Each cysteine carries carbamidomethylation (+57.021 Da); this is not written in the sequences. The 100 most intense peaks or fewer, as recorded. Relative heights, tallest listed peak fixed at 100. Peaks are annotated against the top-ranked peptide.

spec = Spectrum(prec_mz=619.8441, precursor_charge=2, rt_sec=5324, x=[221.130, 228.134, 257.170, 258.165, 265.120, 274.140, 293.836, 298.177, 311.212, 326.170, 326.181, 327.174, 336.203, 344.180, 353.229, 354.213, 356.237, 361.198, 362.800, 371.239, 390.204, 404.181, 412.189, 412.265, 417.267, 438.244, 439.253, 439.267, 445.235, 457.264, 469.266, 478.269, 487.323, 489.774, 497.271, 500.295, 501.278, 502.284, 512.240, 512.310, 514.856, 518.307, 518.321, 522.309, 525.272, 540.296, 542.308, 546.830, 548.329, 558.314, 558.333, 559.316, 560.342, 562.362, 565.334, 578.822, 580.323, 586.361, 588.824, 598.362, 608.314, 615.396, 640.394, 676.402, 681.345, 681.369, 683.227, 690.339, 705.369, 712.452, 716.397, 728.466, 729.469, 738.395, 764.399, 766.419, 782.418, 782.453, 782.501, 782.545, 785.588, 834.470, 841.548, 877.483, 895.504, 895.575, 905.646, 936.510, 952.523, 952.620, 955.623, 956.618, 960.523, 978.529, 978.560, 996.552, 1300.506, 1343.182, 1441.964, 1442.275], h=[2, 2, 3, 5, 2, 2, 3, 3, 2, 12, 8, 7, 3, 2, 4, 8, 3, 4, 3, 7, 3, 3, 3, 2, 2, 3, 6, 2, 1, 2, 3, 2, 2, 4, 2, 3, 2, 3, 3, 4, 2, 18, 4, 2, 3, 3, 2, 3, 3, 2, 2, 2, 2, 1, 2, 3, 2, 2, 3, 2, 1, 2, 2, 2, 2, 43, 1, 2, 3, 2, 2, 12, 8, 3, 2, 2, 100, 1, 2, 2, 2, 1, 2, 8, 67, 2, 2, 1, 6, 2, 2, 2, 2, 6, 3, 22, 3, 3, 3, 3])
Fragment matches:
b3-H2O	326.170
b3	344.180
y3-H2O	353.229
y3-NH3	354.213
y3	371.239
b4-H2O	439.253
b4	457.264
y8-H2O++	489.774
y4-H2O	500.295
y4-NH3	501.278
y4	518.307
LTYF internal	525.272
b5-H2O	540.296
b5	558.314
y5	681.369
y6-H2O	764.399
y6	782.418
y7-H2O	877.483
y7	895.504
y8-H2O	978.529
y8	996.552
Leading candidate: [Acetyl]-SLTLTYFPVR
Certainty: near certain
Mods: acetylation on the N-terminus
Monoisotopic mass: 1237.6707 Da
Matched intensity: 60%
Backbone bonds with an ion: 6 of 9
Precursor neutral mass: 1237.674 Da
Order not shown by the fragments: S1-L2, P8-R10

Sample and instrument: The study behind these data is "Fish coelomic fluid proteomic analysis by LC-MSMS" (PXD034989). Proteins were subjected to digestion with trypsin. Instrument: timsTOF Pro.